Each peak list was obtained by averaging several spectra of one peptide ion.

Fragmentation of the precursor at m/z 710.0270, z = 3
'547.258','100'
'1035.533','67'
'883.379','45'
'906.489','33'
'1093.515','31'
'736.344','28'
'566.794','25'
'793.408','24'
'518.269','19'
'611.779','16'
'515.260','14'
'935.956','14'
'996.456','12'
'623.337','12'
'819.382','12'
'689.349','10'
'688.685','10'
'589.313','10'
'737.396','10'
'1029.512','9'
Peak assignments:
y5: 589.313
y6 +M[+15.9949]: 736.344
y7 +M[+15.9949]: 883.379
y8 +L: 996.456
y9 +P: 1093.515
y9++: 547.258
y10++ +E: 611.779
y16++: 935.956
b8: 793.408
b9 +I: 906.489
b10 +E: 1035.533
b10++: 518.269
b11++ +P: 566.794
b12++ +L: 623.337
y7-CH4SO: 819.382
y9-CH4SO: 1029.512
y9-CH4SO++: 515.260
prec-CH4SO+++: 688.685
Assignment: SGLIDHLGIEPLM[+15.9949]M[+15.9949]EALEK
P(correct): 0.99
Modifications: oxidation on M13 and oxidation on M14
Chemical formula: C92H154N22O31S2
Calculated monoisotopic mass: 2127.0592 Da
Share of listed intensity explained: 96%
Bond coverage: 8 of 18
Order not fixed by the main ion series: S1-L3, I4-G8, E15-K19

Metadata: Taxonomy: Zea mays. Dissociation method: CID.